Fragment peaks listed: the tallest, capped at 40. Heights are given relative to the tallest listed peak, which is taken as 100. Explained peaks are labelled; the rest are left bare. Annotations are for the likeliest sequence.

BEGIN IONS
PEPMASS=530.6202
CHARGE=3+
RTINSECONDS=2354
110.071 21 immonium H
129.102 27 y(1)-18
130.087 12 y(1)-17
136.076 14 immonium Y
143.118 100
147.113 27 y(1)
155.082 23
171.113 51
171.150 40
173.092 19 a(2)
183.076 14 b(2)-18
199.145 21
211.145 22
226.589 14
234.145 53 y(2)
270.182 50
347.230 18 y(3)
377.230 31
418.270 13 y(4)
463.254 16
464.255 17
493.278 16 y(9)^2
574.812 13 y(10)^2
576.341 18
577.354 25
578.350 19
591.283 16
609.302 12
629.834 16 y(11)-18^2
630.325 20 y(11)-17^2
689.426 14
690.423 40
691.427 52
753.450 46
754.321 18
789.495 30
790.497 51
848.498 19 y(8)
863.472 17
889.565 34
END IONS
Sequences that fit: {"EAIQYHSMVLAISK": 0.99}
Elemental formula: C71H116N18O21S
Theoretical neutral mass: 1588.8283 Da
Precursor error: +6.6 ppm
Backbone bonds with an ion: 7 of 13
Source protein: Protein FLUORESCENT IN BLUE LIGHT, chloroplastic (FLU, Q940U6)
Position in protein: 261-274
Species: Arabidopsis thaliana
Precursor neutral mass: 1588.839 Da
Likely co-fragmented peptide: GIVVLITSQK (2+), giving b(2) 171.113, b(3) 270.182, y(4) 463.254, y(5) 576.341, y(6) 689.426

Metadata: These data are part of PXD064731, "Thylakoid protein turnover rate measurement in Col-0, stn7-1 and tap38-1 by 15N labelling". The sample analysed here came from Arabidopsis thaliana. Recorded for this sample: strain: Col-0; genotype: wild type; treatment: 15N metabolic labelling. Enzyme used for proteolysis: trypsin. The mass spectrometer used was Orbitrap Exploris 240, with HCD as the fragmentation method.